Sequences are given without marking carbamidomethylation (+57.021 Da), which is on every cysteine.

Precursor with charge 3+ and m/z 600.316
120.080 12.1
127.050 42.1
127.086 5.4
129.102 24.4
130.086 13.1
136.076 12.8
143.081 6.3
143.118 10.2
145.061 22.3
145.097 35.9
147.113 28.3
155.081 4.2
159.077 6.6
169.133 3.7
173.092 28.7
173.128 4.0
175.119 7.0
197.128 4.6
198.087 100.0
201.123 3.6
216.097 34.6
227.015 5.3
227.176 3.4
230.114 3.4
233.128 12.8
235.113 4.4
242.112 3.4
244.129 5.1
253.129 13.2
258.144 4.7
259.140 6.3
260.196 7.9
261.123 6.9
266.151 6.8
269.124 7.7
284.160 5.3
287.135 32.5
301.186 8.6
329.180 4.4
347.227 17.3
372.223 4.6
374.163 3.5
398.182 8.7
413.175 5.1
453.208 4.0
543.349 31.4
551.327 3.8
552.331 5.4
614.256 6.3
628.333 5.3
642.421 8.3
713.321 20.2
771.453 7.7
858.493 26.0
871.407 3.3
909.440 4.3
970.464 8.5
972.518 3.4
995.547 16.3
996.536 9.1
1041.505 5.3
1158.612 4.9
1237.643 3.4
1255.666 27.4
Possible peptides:
1. (+43.01)-TAASGIPYHSEVPVSLK	probable, 90%
Mods: carbamylation on the N-terminus
Molecular formula: C80H127N21O26
Calculated mass: 1797.9261 Da
Explained intensity: 70%
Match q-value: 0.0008
Protein match: Spectrin beta chain, non-erythrocytic 1 (SPTBN1, Q01082)
Position in protein: 2242-2258
Observed mass: 1797.926 Da
Annotation: 129.10 (y1-H2O), 130.09 (y1-NH3), 136.08 (Y immonium), 143.08 (int AA), 145.06 (b1), 147.11 (y1), 159.08 (int AS), 169.13 (int VP-CO), 173.13 (int SL-CO), 197.13 (int VP), 198.09 (b2-H2O), 201.12 (int SL), 216.10 (b2), 230.11 (int AAS), 233.13 (int PY-CO), 258.14 (int SGI), 259.14 (a3), 260.20 (y2), 261.12 (int PY), 266.15 (int PVS-H2O), 269.12 (b3-H2O), 284.16 (int PVS), 287.14 (b3), 329.18 (int ASGI), 347.23 (y3), 374.16 (b4), 398.18 (int PYH), 413.18 (b5-H2O), 453.21 (int HSEV), 543.35 (y5), 614.26 (int PYHSE), 628.33 (y11^2), 642.42 (y6), 713.32 (int PYHSEV), 771.45 (y7), 858.49 (y8), 995.55 (y9), 1158.61 (y10), 1255.67 (y11)

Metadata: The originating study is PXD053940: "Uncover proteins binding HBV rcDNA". The sample under study is from Homo sapiens. The sample: strain: HepG2-NTCP-K7; material: cell extract; time: 5 min; extract: streptavidin bead pull-down, urea elution. Protease: trypsin. Measured on Orbitrap Exploris 480 (HCD).